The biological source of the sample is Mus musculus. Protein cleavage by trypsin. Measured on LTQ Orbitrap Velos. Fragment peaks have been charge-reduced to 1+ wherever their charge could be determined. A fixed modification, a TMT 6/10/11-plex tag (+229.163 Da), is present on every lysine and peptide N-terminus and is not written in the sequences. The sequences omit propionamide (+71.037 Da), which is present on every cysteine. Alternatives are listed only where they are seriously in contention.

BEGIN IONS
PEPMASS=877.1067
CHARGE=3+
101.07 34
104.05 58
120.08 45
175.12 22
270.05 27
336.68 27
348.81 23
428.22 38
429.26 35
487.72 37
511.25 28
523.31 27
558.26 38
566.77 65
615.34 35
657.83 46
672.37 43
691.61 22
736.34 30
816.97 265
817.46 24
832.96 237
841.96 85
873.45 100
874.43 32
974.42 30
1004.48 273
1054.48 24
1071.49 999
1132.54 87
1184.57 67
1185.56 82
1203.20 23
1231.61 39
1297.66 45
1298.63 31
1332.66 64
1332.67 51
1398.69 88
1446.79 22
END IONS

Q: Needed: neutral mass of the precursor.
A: 2628.298 Da, obtained as 3 × (m/z − 1.00728).

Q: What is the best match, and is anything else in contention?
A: AQWGSNMQVTLIPTHDSEVMR (almost certain, 99%)

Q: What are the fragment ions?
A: 175.12 = y1+, 736.34 = y6+, 974.42 = y8+, 487.72 = y8++, 1071.49 = y9+, 1184.57 = y10+, 1297.66 = y11+, 1398.69 = y12+, 429.26 = b2+, 615.34 = b3+, 672.37 = b4+, 873.45 = b6+, 1004.48 = b7+, 1132.54 = b8+, 1231.61 = b9+, 1332.66 = b10+, 1054.48 = y9-NH3+, 101.07 = imm Q, 104.05 = imm M